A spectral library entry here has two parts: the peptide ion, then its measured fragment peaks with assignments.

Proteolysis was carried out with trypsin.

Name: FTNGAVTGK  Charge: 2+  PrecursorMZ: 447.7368
110.072(3)
120.081(100) imm. F
129.102(12) y1-H2O
136.076(4)
147.113(7) y1
149.023(24)
149.045(3)
167.056(5)
172.072(3) int(NG)
175.119(6)
176.107(41)
186.091(3)
201.124(4) int(VT)
204.134(11) y2
211.720(4)
221.128(33) a2
231.114(4) b2-H2O
243.109(10) int(NGA)
249.124(8) b2
305.182(33) y3
342.020(4)
342.177(4) int(NGAV)
343.018(4)
344.014(3)
344.157(3) int(TNGA)
359.031(5)
360.029(8)
361.027(17)
362.028(20)
393.711(3)
404.250(13) y4
443.224(3)
475.285(4) y5
532.308(16) y6
629.325(5) y7-NH3
646.351(32) y7
679.348(3)
730.374(4) y8-NH3
747.401(18) y8
748.393(3)
Posterior probability: 0.99

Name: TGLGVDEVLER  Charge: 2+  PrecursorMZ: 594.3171
101.071(6)
110.071(8)
120.081(13)
129.102(19)
130.086(5)
136.075(12)
143.117(10) int(GL-CO)
159.077(22) b2
171.113(9) int(GL)
173.128(30)
175.120(26) y1
201.124(7)
210.026(6)
212.903(5)
227.138(4)
233.128(7)
254.149(4) b3-H2O
272.162(8) b3
285.010(5)
304.161(5) y2
311.170(8) b4-H2O
329.182(10) b4
344.144(5) int(VDE)
355.071(8)
356.070(10)
400.256(5)
417.247(7) y3
494.226(5)
516.310(12) y4
555.254(9)
598.275(5)
645.360(24) y5
760.382(67) y6
859.453(18) y7
890.415(6)
916.472(100) y8
986.454(13)
988.439(5)
1029.548(7) y9
1086.581(6) y10
Posterior probability: 0.99